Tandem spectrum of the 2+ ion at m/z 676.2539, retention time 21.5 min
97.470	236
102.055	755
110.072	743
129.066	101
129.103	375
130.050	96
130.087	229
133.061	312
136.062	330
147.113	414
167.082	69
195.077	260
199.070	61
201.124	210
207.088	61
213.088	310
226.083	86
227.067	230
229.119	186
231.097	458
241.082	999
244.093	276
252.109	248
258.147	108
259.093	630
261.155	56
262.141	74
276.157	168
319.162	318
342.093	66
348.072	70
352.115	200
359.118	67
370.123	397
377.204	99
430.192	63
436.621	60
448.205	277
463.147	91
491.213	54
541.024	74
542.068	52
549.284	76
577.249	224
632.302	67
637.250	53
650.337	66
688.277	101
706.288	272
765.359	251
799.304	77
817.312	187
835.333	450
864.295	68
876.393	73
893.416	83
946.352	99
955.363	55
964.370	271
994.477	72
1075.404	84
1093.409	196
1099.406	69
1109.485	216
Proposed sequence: EEEEEEEEGDK
Estimated probability: 99%
Next best: none in contention
Formula: C52H78N12O30 | Calculated monoisotopic mass: 1350.4947 Da | Intensity explained: 52% | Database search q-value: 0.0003 | Observed mass: 1350.493 Da
Peak annotations:
97.470	236 "unassigned"
102.055	755 "a1"
110.072	743 "unassigned"
129.066	101 "unassigned"
129.103	375 "y1-H2O"
130.050	96 "unassigned"
130.087	229 "y1-NH3"
133.061	312 "unassigned"
136.062	330 "unassigned"
147.113	414 "y1"
167.082	69 "unassigned"
195.077	260 "unassigned"
199.070	61 "unassigned"
201.124	210 "unassigned"
207.088	61 "unassigned"
213.088	310 "unassigned"
226.083	86 "unassigned"
227.067	230 "unassigned"
229.119	186 "unassigned"
231.097	458 "a2"
241.082	999 "b2-H2O"
244.093	276 "unassigned"
252.109	248 "unassigned"
258.147	108 "unassigned"
259.093	630 "b2"
261.155	56 "unassigned"
262.141	74 "y2"
276.157	168 "unassigned"
319.162	318 "y3"
342.093	66 "unassigned"
348.072	70 "unassigned"
352.115	200 "unassigned"
359.118	67 "unassigned"
370.123	397 "b3-H2O"
377.204	99 "unassigned"
430.192	63 "y4-H2O"
436.621	60 "unassigned"
448.205	277 "y4"
463.147	91 "unassigned"
491.213	54 "unassigned"
541.024	74 "unassigned"
542.068	52 "unassigned"
549.284	76 "unassigned"
577.249	224 "y5"
632.302	67 "unassigned"
637.250	53 "unassigned"
650.337	66 "unassigned"
688.277	101 "y6-H2O"
706.288	272 "y6"
765.359	251 "unassigned"
799.304	77 "unassigned"
817.312	187 "y7-H2O"
835.333	450 "y7"
864.295	68 "unassigned"
876.393	73 "unassigned"
893.416	83 "unassigned"
946.352	99 "unassigned"
955.363	55 "unassigned"
964.370	271 "y8"
994.477	72 "unassigned"
1075.404	84 "y9-H2O"
1093.409	196 "y9"
1099.406	69 "unassigned"
1109.485	216 "unassigned"

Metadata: Organism(s): Mus musculus. Conditions of this sample: genotype: wild type. The protease used was trypsin. Peptides were fragmented with HCD and the spectra were recorded on Q Exactive Plus.